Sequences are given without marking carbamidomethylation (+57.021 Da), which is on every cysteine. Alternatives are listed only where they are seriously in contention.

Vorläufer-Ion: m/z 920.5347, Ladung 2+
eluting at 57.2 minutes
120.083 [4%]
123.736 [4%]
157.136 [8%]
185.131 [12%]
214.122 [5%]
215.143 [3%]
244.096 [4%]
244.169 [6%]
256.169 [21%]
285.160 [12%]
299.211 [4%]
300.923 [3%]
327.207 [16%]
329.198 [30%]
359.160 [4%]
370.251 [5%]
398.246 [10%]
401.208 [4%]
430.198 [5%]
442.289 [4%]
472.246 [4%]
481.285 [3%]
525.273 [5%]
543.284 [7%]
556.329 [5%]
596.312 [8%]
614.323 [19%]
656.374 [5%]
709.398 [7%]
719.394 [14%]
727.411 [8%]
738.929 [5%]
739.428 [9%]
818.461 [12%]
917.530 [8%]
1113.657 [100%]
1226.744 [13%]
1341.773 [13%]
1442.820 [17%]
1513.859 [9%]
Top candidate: AIAAATDLPVVVYNIPGR
Conf.: 0.99
Other possibilities: none
Monoisotopic mass: 1839.0254 Da; Precursor mass error: +16.0 ppm; Share of listed intensity explained: 81%; Backbone bonds with an ion: 12 of 17; Species: Brochothrix thermosphacta; Neutral mass: 1839.055 Da; Order not shown by the fragments: A1-I2, P9-V10, N14-I15, P16-R18
Annotated peaks:
a2	157.136
b2	185.131
AAA internal	214.122
b3	256.169
a4	299.211
b4	327.207
y3	329.198
AATD internal	359.160
a5	370.251
b5	398.246
ATDL internal	401.208
b6-H2O	481.285
y5	556.329
b7-H2O	596.312
b7	614.323
b8-H2O	709.398
y6	719.394
b8	727.411
y7	818.461
y8	917.530
y10	1113.657
y11	1226.744
y12	1341.773
y13	1442.820
y14	1513.859

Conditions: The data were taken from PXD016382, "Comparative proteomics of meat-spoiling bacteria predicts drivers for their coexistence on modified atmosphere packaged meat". Experimental condition: material: bacterial cells; medium: meat simulation medium; time: exponential growth phase. The enzyme used for digestion was trypsin. Spectra were acquired by HCD fragmentation; the instrument was Q Exactive HF-X.